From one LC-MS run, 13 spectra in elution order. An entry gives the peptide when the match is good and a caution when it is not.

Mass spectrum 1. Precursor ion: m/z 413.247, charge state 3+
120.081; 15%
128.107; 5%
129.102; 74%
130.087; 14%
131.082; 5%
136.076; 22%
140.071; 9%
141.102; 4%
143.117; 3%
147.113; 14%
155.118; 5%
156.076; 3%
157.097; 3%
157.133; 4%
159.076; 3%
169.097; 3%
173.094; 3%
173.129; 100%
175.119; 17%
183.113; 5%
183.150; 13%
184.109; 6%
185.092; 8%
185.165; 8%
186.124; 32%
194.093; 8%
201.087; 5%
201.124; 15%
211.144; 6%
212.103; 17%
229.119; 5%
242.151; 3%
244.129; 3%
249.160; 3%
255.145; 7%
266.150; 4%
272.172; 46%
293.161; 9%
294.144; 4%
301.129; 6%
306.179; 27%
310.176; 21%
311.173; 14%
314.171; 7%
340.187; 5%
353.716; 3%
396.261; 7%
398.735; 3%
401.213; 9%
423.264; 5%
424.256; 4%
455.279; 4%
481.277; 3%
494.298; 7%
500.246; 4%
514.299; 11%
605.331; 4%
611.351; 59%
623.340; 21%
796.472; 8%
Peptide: QTVIGKPIEPR
P(correct): 99%
PTMs: none
Peptide ends: one end was not made by the enzyme
Labelled peaks: 175.119 = y1; 272.172 = y2; 401.213 = y3; 514.299 = y4; 611.351 = y5; 306.179 = y5^2+; 796.472 = y7; 398.735 = y7^2+; 455.279 = y8^2+; 255.145 = y2-NH3; 212.103 = b2-H2O; 311.173 = b3-H2O; 424.256 = b4-H2O; 481.277 = b5-H2O; 353.716 = b7-H2O^2+; 340.187 = internal PIE; 396.261 = internal IGKP

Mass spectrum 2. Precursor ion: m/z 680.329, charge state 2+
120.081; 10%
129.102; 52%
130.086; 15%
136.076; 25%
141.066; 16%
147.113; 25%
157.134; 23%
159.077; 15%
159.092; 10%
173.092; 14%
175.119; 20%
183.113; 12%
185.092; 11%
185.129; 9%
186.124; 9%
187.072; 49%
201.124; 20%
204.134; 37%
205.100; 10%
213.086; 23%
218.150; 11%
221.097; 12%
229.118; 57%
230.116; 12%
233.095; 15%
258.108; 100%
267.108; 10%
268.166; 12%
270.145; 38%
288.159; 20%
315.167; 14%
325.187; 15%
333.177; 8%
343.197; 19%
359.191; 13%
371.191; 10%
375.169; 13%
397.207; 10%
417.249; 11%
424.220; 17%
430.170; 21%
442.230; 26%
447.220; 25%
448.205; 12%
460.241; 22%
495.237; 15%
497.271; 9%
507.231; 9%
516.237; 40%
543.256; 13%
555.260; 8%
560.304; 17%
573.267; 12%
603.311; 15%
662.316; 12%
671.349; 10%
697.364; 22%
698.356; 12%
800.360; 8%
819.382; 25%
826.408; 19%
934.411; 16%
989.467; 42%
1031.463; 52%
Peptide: ADAIYEHINEGK
P(correct): 99%
PTMs: none
Peptide ends: one end was not made by the enzyme
Labelled peaks: 147.113 = y1; 204.134 = y2; 333.177 = y3; 447.220 = y4; 560.304 = y5; 697.364 = y6; 826.408 = y7; 989.467 = y8; 495.237 = y8^2+; 187.072 = b2; 258.108 = b3; 371.191 = b4; 800.360 = b7; 129.102 = y1-H2O; 130.086 = y1-NH3; 186.124 = y2-H2O; 315.167 = y3-H2O; 159.077 = a2; 230.116 = a3; 343.197 = a4; 430.170 = internal YEH; 543.256 = internal IYEH; 136.076 = imm(Y)

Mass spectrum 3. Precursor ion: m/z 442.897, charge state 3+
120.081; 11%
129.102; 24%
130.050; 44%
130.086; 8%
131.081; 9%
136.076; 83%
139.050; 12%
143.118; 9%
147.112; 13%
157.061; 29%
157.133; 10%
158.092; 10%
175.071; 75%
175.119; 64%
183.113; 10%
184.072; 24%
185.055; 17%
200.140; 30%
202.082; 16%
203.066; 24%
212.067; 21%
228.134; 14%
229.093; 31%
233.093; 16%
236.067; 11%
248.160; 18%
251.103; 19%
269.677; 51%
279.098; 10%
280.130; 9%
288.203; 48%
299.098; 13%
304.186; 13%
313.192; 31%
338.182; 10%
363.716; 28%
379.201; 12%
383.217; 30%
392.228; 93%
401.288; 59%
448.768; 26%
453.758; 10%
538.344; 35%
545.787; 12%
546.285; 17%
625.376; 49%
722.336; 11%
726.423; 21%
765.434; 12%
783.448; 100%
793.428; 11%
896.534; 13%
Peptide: DSNNLGTSHLLR
P(correct): 99%
PTMs: none
Peptide ends: one end was not made by the enzyme
Labelled peaks: 175.119 = y1; 288.203 = y2; 401.288 = y3; 538.344 = y4; 269.677 = y4^2+; 625.376 = y5; 313.192 = y5^2+; 726.423 = y6; 363.716 = y6^2+; 783.448 = y7; 392.228 = y7^2+; 896.534 = y8; 448.768 = y8^2+; 203.066 = b2; 158.092 = y1-NH3; 304.186 = y5-H2O^2+; 765.434 = y7-H2O; 383.217 = y7-H2O^2+; 185.055 = b2-H2O; 299.098 = b3-H2O; 175.071 = a2; 184.072 = internal SN-H2O; 200.140 = internal NL-CO; 202.082 = internal SN; 228.134 = internal NL; 229.093 = internal NN; 338.182 = internal SHL

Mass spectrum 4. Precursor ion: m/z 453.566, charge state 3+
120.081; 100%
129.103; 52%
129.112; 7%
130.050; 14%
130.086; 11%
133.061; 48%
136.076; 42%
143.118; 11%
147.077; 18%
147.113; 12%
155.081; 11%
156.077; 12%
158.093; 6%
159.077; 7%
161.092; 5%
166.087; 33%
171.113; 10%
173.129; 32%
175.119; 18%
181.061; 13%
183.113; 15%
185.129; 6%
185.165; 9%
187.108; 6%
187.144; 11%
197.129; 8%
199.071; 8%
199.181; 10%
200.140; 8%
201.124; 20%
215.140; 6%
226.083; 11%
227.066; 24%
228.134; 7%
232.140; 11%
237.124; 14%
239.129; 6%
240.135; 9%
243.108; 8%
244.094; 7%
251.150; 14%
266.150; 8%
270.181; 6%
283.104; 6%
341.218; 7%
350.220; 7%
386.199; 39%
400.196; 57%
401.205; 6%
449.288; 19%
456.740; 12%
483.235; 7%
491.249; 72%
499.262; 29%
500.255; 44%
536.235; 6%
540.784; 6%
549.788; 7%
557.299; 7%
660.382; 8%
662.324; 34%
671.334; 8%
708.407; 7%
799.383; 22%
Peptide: NRLDYHISVQN
P(correct): 99%
PTMs: none
Peptide ends: one end was not made by the enzyme
Labelled peaks: 133.061 = y1; 499.262 = b4; 662.324 = b5; 799.383 = b6; 400.196 = b6^2+; 456.740 = b7^2+; 500.255 = b8^2+; 549.788 = b9^2+; 243.108 = y2-H2O; 244.094 = y2-NH3; 491.249 = b8-H2O^2+; 540.784 = b9-H2O^2+; 136.076 = imm(Y)

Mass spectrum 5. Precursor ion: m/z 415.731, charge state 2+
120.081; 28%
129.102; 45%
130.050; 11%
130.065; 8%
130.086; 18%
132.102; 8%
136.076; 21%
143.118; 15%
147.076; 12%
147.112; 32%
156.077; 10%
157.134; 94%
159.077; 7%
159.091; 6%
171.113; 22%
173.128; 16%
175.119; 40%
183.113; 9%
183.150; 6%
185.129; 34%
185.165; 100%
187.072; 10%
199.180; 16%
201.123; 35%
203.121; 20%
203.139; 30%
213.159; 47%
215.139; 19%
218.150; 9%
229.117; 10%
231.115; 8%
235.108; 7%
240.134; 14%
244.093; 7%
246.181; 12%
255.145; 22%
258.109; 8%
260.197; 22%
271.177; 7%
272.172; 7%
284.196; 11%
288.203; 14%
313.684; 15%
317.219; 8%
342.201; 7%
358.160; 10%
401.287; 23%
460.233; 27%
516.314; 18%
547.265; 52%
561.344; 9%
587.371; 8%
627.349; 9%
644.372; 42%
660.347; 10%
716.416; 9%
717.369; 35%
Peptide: LGLSGMPR
P(correct): 99%
PTMs: none
Peptide ends: one end was not made by the enzyme
Labelled peaks: 175.119 = y1; 272.172 = y2; 460.233 = y4; 547.265 = y5; 660.347 = y6; 717.369 = y7; 171.113 = b2; 284.196 = b3; 255.145 = y2-NH3; 143.118 = a2

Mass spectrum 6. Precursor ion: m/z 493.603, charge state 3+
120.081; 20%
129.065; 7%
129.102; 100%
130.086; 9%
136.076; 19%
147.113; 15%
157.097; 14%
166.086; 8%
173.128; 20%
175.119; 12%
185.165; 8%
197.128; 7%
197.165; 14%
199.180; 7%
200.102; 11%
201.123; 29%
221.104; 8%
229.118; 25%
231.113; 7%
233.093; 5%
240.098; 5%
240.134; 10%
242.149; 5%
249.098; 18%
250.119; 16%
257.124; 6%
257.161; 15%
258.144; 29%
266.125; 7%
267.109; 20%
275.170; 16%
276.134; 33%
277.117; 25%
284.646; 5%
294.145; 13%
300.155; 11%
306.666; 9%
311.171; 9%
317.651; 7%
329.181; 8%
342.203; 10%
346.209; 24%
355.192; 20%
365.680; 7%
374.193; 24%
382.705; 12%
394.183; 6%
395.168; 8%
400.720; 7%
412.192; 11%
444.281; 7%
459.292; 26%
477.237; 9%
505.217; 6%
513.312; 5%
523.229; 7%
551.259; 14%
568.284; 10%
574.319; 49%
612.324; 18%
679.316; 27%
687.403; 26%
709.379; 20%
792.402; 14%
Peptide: GVEHQQLLDLAQK
P(correct): 99%
PTMs: none
Peptide ends: one end was not made by the enzyme
Labelled peaks: 147.113 = y1; 275.170 = y2; 346.209 = y3; 459.292 = y4; 574.319 = y5; 687.403 = y6; 157.097 = b2; 551.259 = b5; 276.134 = b5^2+; 679.316 = b6; 792.402 = b7; 130.086 = y1-NH3; 257.161 = y2-H2O; 329.181 = y3-NH3; 129.102 = a2; 258.144 = a3; 200.102 = internal AQ; 201.123 = internal VE-CO; 229.118 = internal VE; 242.149 = internal QL; 249.098 = internal EH-H2O; 257.124 = internal QQ; 266.125 = internal HQ; 267.109 = internal EH; 300.155 = internal DLA; 342.203 = internal LLD; 394.183 = internal HQQ; 395.168 = internal EHQ; 523.229 = internal EHQQ

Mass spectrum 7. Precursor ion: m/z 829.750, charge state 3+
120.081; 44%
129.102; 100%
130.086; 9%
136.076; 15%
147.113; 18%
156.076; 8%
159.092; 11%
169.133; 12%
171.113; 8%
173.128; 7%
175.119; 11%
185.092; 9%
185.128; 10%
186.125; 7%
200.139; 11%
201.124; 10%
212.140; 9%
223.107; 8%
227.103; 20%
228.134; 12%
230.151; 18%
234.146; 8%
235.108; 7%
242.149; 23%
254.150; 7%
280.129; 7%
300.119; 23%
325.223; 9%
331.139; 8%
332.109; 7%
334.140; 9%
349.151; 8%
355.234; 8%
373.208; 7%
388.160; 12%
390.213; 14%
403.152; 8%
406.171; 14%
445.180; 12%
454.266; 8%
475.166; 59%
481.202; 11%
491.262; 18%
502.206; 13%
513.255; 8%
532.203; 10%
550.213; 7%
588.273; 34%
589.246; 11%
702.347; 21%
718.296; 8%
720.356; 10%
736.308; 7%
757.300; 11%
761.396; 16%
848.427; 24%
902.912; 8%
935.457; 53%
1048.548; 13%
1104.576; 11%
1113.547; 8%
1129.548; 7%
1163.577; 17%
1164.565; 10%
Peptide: KTPVKEPN[+0.9840]SENVDISSGGGVTGWK
P(correct): 45%
Competing matches: KTPVKEPNSEN[+0.9840]VDISSGGGVTGWK (prob. 40%); another sequence or form (prob. 15%)
Labelled peaks for the first candidate: 147.113 = y1; 390.213 = y3; 491.262 = y4; 761.396 = y8; 848.427 = y9; 935.457 = y10; 1048.548 = y11; 1163.577 = y12; 902.912 = y18^2+; 1129.548 = y22^2+; 230.151 = b2; 720.356 = b13^2+; 129.102 = y1-H2O; 130.086 = y1-NH3; 212.140 = b2-H2O; 300.119 = internal PN[+0.9840]S; 325.223 = internal PVK; 332.109 = internal N[+0.9840]SE; 454.266 = internal PVKE; 159.092 = imm(W)

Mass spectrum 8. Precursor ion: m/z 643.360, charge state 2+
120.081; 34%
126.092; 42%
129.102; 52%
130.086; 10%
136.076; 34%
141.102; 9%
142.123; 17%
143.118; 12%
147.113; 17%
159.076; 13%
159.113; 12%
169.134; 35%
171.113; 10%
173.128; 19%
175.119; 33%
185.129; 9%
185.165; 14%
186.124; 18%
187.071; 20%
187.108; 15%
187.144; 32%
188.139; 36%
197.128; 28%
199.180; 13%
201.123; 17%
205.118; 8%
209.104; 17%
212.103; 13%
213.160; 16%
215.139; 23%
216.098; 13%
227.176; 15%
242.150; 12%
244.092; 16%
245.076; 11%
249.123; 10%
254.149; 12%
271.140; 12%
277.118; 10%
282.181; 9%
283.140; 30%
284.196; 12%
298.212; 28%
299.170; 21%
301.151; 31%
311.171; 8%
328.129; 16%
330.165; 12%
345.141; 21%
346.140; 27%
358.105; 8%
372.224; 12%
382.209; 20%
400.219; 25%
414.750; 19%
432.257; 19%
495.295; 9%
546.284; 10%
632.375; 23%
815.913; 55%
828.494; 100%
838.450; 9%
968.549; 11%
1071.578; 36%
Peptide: LTGGEPVSLGSLR
P(correct): 80%
Competing matches: another sequence or form (prob. 20%)
Labelled peaks: 175.119 = y1; 432.257 = y4; 632.375 = y6; 828.494 = y8; 414.750 = y8^2+; 1071.578 = y11; 215.139 = b2; 197.128 = b2-H2O; 254.149 = b3-H2O; 311.171 = b4-H2O; 187.144 = a2; 216.098 = internal TGG; 244.092 = internal GGE; 345.141 = internal TGGE

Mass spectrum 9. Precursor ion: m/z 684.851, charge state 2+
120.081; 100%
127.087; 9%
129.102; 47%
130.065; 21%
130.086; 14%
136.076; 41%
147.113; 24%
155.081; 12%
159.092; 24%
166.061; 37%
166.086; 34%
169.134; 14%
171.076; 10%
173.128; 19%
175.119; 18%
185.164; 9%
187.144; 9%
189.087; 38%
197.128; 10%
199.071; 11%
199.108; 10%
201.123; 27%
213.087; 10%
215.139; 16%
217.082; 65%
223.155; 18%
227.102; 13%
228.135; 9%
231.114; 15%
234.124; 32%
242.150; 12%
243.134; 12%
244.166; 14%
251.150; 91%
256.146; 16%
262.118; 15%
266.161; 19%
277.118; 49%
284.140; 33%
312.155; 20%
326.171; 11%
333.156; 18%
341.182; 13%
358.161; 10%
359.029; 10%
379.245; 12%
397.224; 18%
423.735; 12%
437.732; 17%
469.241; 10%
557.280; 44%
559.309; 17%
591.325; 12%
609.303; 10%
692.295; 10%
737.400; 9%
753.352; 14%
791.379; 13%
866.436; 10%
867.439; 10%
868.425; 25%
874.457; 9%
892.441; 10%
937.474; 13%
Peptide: IHKPDPWLSEF
P(correct): 99%
PTMs: none
Peptide ends: one end was not made by the enzyme
Labelled peaks: 166.086 = y1; 251.150 = b2; 379.245 = b3; 591.325 = b5; 874.457 = b7; 437.732 = b7^2+; 277.118 = y2-H2O; 223.155 = a2; 341.182 = internal KPD; 397.224 = internal PWL; 609.303 = internal PDPWL; 120.081 = imm(F); 159.092 = imm(W)

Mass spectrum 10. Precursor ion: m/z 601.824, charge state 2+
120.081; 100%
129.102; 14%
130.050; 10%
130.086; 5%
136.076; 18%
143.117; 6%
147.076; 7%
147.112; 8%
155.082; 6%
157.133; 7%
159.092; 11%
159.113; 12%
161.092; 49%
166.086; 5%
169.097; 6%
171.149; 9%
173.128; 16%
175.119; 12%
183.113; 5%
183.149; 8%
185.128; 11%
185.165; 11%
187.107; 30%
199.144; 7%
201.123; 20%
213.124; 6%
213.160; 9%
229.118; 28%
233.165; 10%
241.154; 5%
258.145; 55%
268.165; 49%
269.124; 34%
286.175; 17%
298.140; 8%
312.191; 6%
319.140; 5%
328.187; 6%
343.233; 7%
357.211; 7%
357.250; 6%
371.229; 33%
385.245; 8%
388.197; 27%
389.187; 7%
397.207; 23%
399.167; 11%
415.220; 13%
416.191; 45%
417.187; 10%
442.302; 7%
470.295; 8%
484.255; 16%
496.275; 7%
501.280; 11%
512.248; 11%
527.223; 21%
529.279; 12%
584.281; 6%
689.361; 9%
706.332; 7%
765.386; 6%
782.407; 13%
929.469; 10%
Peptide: VSVVEPGNFIAA
P(correct): 99%
PTMs: none
Peptide ends: one end was not made by the enzyme
Labelled peaks: 161.092 = y2; 689.361 = y7; 187.107 = b2; 286.175 = b3; 385.245 = b4; 782.407 = b8; 929.469 = b9; 169.097 = b2-H2O; 268.165 = b3-H2O; 496.275 = b5-H2O; 159.113 = a2; 357.250 = a4; 269.124 = internal PGN; 319.140 = internal GNF; 328.187 = internal VVE; 415.220 = internal SVVE; 416.191 = internal PGNF; 529.279 = internal PGNFI; 120.081 = imm(F)

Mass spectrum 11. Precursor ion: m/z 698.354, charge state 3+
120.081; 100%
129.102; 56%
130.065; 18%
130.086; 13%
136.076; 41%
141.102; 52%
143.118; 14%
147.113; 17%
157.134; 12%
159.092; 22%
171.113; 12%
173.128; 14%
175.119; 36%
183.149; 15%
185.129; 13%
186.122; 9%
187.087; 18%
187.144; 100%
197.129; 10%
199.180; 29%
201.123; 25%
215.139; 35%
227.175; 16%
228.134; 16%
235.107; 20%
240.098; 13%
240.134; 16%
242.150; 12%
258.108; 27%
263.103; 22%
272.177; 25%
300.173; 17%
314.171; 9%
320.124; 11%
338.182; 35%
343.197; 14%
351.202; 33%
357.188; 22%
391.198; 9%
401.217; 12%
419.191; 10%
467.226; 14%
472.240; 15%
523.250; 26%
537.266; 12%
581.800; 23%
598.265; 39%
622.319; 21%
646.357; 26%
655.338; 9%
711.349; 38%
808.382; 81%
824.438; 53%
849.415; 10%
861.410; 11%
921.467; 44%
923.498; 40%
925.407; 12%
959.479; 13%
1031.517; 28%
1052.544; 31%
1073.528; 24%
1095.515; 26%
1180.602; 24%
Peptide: FDGVKVPSENVLGEVGDGFK
P(correct): 99%
PTMs: none
Peptide ends: one end was not made by the enzyme
Labelled peaks: 147.113 = y1; 351.202 = y3; 523.250 = y5; 622.319 = y6; 808.382 = y8; 921.467 = y9; 263.103 = b2; 320.124 = b3; 419.191 = b4; 646.357 = b6; 959.479 = b9; 1073.528 = b10; 537.266 = b10^2+; 129.102 = y1-H2O; 130.086 = y1-NH3; 235.107 = a2; 391.198 = a4; 120.081 = imm(F)

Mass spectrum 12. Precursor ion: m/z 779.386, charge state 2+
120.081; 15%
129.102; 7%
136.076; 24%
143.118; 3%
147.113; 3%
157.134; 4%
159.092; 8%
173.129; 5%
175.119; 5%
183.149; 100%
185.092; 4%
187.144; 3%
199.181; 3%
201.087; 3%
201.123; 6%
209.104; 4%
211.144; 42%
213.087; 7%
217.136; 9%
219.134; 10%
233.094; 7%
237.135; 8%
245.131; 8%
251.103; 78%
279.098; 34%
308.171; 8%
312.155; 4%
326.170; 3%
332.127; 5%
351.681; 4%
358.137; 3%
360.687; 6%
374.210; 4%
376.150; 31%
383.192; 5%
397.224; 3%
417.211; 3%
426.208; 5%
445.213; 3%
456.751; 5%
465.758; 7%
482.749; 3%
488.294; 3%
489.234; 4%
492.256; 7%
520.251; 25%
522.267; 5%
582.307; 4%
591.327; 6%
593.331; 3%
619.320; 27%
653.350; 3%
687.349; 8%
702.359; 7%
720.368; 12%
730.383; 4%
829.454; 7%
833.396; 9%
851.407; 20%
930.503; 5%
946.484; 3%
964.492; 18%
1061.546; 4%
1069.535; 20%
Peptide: DYPLPDVAHVTMLS
P(correct): 55%
Competing matches: another sequence or form (prob. 45%)
Labelled peaks: 219.134 = y2; 687.349 = y6; 1069.535 = y10; 279.098 = b2; 376.150 = b3; 489.234 = b4; 201.123 = y2-H2O; 358.137 = b3-H2O; 251.103 = a2; 308.171 = internal VAH; 312.155 = internal PDV; 326.170 = internal LPD; 374.210 = internal YPL; 383.192 = internal PDVA; 520.251 = internal PDVAH; 593.331 = internal PLPDVA; 619.320 = internal PDVAHV; 136.076 = imm(Y)

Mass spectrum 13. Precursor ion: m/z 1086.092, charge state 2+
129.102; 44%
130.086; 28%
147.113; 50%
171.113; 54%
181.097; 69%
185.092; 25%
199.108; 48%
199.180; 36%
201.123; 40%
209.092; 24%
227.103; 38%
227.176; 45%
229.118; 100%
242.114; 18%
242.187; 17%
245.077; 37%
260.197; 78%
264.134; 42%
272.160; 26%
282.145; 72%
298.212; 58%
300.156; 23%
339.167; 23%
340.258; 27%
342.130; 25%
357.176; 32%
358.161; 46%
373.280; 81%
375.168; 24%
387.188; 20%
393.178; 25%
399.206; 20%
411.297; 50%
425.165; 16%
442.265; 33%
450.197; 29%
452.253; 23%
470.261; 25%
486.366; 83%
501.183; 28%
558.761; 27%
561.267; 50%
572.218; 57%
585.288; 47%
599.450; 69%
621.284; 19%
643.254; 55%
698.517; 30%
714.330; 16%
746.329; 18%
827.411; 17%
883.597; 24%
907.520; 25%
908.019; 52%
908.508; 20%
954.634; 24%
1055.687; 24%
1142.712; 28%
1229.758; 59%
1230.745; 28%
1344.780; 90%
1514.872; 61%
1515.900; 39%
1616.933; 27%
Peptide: LDEPTTGLDSSTANAVLLLLK
P(correct): 99%
PTMs: none
Peptide ends: one end was not made by the enzyme
Labelled peaks: 147.113 = y1; 260.197 = y2; 373.280 = y3; 486.366 = y4; 599.450 = y5; 698.517 = y6; 883.597 = y8; 954.634 = y9; 1055.687 = y10; 1142.712 = y11; 1344.780 = y13; 1514.872 = y15; 907.520 = y18^2+; 229.118 = b2; 358.161 = b3; 714.330 = b7; 827.411 = b8; 129.102 = y1-H2O; 130.086 = y1-NH3; 242.187 = y2-H2O; 201.123 = a2; 272.160 = internal TGL; 282.145 = internal PTT-H2O; 300.156 = internal PTT; 340.258 = internal LLL; 342.130 = internal DEP; 357.176 = internal PTTG; 387.188 = internal TGLD; 470.261 = internal PTTGL; 585.288 = internal PTTGLD; 908.019 = y18^2+ isotope

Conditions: Taxonomy: Mus musculus. The digestion used trypsin. The instrument in this experiment was Q Exactive HF; ions were fragmented by HCD.